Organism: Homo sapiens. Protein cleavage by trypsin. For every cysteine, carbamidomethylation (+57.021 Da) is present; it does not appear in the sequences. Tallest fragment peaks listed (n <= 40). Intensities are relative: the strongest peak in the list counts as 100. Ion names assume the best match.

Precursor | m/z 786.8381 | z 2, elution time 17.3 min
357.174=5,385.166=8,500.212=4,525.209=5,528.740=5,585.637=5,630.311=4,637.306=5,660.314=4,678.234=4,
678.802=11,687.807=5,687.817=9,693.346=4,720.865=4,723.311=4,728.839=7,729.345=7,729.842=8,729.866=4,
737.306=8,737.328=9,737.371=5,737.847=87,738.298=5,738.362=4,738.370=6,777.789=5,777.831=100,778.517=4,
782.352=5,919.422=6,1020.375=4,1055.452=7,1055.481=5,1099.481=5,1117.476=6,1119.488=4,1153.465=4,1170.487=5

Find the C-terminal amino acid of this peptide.
Lysine [K].

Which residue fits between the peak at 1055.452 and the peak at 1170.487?
A difference of 115.035 is observed; it matches aspartate (D), residue mass 115.027.

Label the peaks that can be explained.
m/z 525.209: y4
m/z 782.352: y6
m/z 1055.452: y8
m/z 1170.487: y9
m/z 678.802: y11++
m/z 678.234: b6
m/z 919.422: b8
m/z 1153.465: y9-NH3
m/z 385.166: b4-H2O
m/z 1117.476: b10-H3PO4
m/z 737.847: p-H3PO4++
m/z 777.831: p-H2O++

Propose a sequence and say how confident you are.
1) ESSVDCLKES(ph)PNK (almost certain, 99%)

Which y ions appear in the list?
y4, y6, y8, y9 and y11.

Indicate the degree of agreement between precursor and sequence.
We calculate m/z 786.8342, so the error is +5.0 ppm.

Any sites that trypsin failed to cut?
Missed cleavages: 1; C-terminal to K8.

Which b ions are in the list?
b6 and b8.